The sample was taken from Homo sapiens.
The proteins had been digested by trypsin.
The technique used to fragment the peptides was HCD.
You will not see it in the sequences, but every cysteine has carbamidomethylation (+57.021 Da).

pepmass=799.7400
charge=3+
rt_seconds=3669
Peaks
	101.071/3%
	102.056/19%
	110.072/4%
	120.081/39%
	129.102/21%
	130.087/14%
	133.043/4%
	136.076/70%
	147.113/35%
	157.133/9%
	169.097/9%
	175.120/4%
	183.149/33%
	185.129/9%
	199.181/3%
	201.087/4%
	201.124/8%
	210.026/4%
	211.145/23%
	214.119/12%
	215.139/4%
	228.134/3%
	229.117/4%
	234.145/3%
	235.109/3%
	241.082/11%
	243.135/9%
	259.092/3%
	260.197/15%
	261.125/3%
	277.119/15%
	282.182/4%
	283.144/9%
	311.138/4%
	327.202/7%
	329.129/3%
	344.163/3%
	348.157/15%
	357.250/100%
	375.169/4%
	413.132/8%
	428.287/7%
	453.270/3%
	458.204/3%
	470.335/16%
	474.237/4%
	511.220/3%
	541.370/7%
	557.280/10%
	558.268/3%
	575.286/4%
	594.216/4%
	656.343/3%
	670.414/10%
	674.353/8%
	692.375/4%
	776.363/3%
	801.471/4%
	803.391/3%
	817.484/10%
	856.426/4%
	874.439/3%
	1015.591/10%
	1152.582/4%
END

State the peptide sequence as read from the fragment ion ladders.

The precursor ion at m/z 799.7400 carries charge 3+, so its neutral mass is 2396.198 Da.

y series (read from the C-terminus; start 19.018, water plus a proton):
y1 147.113: +128.095 = K
y2 260.197: +113.084 = L/I
y3 357.250: +97.053 = P
y4 470.335: +113.085 = L/I
y5 541.370: +71.035 = A
y6 670.414: +129.044 = E
y7 817.484: +147.070 = F
y? 1152.582: +335.098 = an open gap
From the final y ion to the full peptide (MH+): 1244.62 = an open gap

Take a proton (1.007) as the start and read the b series from the N-terminus:
b2 214.119: +213.112 = perhaps G + R, or N + V (order unknown)
b3 327.202: +113.083 = L/I
b4 474.237: +147.035 = M(+15.99)
b5 575.286: +101.049 = T
b6 674.353: +99.067 = V
b7 803.391: +129.038 = E
b8 874.439: +71.048 = A

The complement of y 1152.582 lies 371.19 from b 874.439: an open gap

Partial sequence: [213.112]LM[+15.9949]TVEA[371.19][335.098]FEALPLK. Mass does not tell L from I, so L stands for either.

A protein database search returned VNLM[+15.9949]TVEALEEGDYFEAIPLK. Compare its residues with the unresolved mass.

213.112 = VN (calculated 213.111)
371.19 = LEE (calculated 371.169)
335.098 = GDY (calculated 335.112)
The whole peptide comes to 2396.182 Da, against 2396.198 measured.

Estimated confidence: 90%
Peak assignments:
mz,ion
357.250,y3
136.076,Y immonium
120.081,F immonium
147.113,y1
183.149,internal IP-CO
211.145,internal IP
129.102,y1-H2O
102.056,E immonium
470.335,y4
277.119,internal FE
348.157,internal M[+15.9949]TV
260.197,y2
130.087,y1-NH3
214.119,b2
241.082,internal EE-H2O
557.280,b5-H2O
817.484,y7
670.414,y6
243.135,internal LE
157.133,internal AL-CO
283.144,internal YF-CO
185.129,internal AL
674.353,b6
201.124,internal TV
327.202,b3
541.370,y5
201.087,internal EA
575.286,b5
215.139,internal LE-CO
474.237,b4
375.169,internal NLM[+15.9949]
1152.582,y10
282.182,internal AIP
229.117,internal VE
856.426,b8-H2O
311.138,internal YF
803.391,b7
511.220,internal YFEA
656.343,b6-H2O
228.134,internal NL
874.439,b8
259.092,internal EE
261.125,internal LM[+15.9949]